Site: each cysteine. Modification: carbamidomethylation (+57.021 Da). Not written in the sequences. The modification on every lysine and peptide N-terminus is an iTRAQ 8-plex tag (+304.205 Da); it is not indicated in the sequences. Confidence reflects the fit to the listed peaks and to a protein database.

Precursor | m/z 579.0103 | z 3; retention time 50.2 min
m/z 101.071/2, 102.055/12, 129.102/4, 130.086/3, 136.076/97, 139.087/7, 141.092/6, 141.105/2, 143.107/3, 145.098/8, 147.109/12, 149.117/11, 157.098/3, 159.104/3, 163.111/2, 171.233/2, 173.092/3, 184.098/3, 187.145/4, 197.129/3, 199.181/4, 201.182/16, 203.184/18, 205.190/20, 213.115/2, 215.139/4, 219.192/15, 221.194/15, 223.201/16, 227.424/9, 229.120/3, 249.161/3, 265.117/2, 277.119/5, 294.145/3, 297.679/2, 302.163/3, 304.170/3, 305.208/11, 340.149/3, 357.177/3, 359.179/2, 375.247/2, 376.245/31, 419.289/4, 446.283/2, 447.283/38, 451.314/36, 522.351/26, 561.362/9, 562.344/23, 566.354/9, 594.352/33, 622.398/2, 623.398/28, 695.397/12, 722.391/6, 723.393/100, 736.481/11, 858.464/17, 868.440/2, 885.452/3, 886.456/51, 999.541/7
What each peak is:
ion	m/z
Imm-E	102.055
Imm-Y	136.076
int. TA	173.092
int. IT-28	187.145
int. IT-18	197.129
int. IT	215.139
cleaved tag	305.208
b1	376.245
a2	419.289
b2	447.283
y1	451.314
y2	522.351
a3	566.354
b3	594.352
y3	623.398
a4	695.397
b4	723.393
y4	736.481
a5	858.464
b5-18	868.440
b5	886.456
b6	999.541
Hits:
* AAFEYIITAK	very strong, 99%
Modified residues: only the fixed ones
Chemical formula: C68[13C]14H131N17[15N]2O21
Theoretical neutral mass: 1734.0177 Da
Bonds covered: 9 of 9
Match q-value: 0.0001

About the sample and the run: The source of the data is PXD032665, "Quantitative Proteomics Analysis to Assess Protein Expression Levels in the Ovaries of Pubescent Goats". Biological source: Capra hircus. Experimental condition: strain: Anhui white goat; material: ovary; itraq mix: prepubertal and pubertal ovaries. Proteolysis: trypsin. These spectra were measured on Q Exactive HF.